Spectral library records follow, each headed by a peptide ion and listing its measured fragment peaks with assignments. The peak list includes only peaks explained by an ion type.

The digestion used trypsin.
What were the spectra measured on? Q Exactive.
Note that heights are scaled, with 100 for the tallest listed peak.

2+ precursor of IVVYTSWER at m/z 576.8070
(158.092, 1) <y1-NH3>
(159.092, 5) <Imm-W>
(171.149, 2) <int. VV-CO>
(175.119, 14) <y1>
(185.165, 44) <a2>
(199.144, 1) <int. VV>
(213.160, 29) <b2>
(235.143, 7) <int. VY-CO>
(246.123, 2) <int. SW-CO>
(247.107, 2) <int. YT-H2O>
(263.139, 4) <int. VY>
(265.118, 1) <int. YT>
(274.119, 3) <int. SW>
(287.135, 4) <y2-NH3>
(304.161, 2) <y2>
(312.227, 3) <b3>
(316.129, 3) <int. WE>
(346.175, 1) <int. VYT-H2O>
(364.186, 1) <int. VYT>
(473.214, 7) <y3-NH3>
(490.242, 4) <y3>
(560.247, 3) <y4-NH3>
(660.313, 2) <y5-H2O>
(661.292, 4) <y5-NH3>
(678.319, 34) <y5>
(823.370, 7) <y6-H2O>
(841.382, 60) <y6>
(922.441, 7) <y7-H2O>
(940.451, 100) <y7>
(1039.526, 11) <y8>
Conf.: 99%

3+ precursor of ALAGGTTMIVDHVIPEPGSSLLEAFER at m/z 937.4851
(155.081, 3) <int. PG>
(157.134, 64) <a2>
(175.119, 8) <y1>
(185.128, 45) <b2>
(199.107, 6) <int. PE-CO>
(227.103, 6) <int. PE>
(237.134, 7) <int. HV>
(242.113, 6) <int. PGS>
(256.166, 5) <b3>
(304.166, 6) <y2>
(352.162, 18) <int. VDH>
(451.233, 5) <y3>
(522.269, 29) <y4>
(651.309, 13) <y5>
(764.396, 21) <y6>
(877.482, 12) <y7>
(1108.548, 11) <y10>
(1205.612, 100) <y11>
(1431.718, 87) <y13>
(1544.797, 39) <y14>
Conf.: 99%

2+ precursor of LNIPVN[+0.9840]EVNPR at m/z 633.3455
(158.092, 2) <y1-NH3>
(169.133, 22) <int. PV-CO>
(175.119, 13) <y1>
(197.127, 7) <int. PV>
(200.139, 8) <a2>
(211.108, 20) <b2-NH3>
(228.134, 72) <b2>
(255.144, 9) <y2-NH3>
(272.171, 9) <y2>
(441.198, 2) <int. PVN[+0.9840]E>
(485.282, 17) <y4>
(597.298, 2) <y5-NH3>
(614.324, 61) <y5>
(712.321, 5) <y6-NH3>
(729.351, 84) <y6>
(828.415, 17) <y7>
(925.474, 100) <y8>
Conf.: 99%